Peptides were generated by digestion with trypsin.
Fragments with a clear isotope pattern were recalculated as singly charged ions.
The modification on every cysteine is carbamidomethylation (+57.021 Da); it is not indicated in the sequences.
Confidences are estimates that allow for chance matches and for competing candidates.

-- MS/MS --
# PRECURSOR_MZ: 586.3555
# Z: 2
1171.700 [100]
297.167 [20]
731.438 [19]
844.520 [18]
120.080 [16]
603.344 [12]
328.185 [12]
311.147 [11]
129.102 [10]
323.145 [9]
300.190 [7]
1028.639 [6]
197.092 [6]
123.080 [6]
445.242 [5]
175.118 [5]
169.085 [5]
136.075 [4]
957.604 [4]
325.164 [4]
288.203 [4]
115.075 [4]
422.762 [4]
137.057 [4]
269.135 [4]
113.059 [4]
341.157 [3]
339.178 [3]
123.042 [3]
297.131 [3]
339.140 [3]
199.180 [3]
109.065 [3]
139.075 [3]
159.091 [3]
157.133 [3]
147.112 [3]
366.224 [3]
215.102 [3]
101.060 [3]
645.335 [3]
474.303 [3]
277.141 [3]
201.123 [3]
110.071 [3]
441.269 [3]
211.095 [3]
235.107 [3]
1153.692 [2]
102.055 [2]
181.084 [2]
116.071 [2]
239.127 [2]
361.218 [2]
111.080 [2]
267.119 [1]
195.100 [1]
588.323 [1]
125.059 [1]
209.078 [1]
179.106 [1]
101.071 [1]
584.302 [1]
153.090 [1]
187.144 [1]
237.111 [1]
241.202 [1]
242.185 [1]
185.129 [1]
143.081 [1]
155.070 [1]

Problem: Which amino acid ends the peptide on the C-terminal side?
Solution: That is arginine (R).

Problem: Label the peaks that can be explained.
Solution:
  175.118 y1
  361.218 y3
  474.303 y4
  603.344 y5
  731.438 y6
  366.224 y6++
  844.520 y7
  422.762 y7++
  957.604 y8
  1028.639 y9
  215.102 b2
  328.185 b3
  441.269 b4
  197.092 b2-H2O
  116.071 a1
  300.190 a3
  1171.700 precursor
  102.055 immonium E

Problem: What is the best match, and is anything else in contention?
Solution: [Acetyl]-TAIIKEIVSR 99%

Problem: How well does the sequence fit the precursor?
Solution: That is an error of -0.7 ppm, since the calculated m/z is 586.3559.

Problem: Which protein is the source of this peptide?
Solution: Phosphatidylinositol 3,4,5-trisphosphate 3-phosphatase and dual-specificity protein phosphatase PTEN (PTEN, P60484, Homo sapiens), residues 2 to 11 (shared; other genes: 1).

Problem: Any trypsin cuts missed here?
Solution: Cleavage did not occur after K5; the total is 1.

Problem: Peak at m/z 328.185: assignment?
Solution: Identity of m/z 328.185: b3 - the first 3 residues (TAI), charge 1+.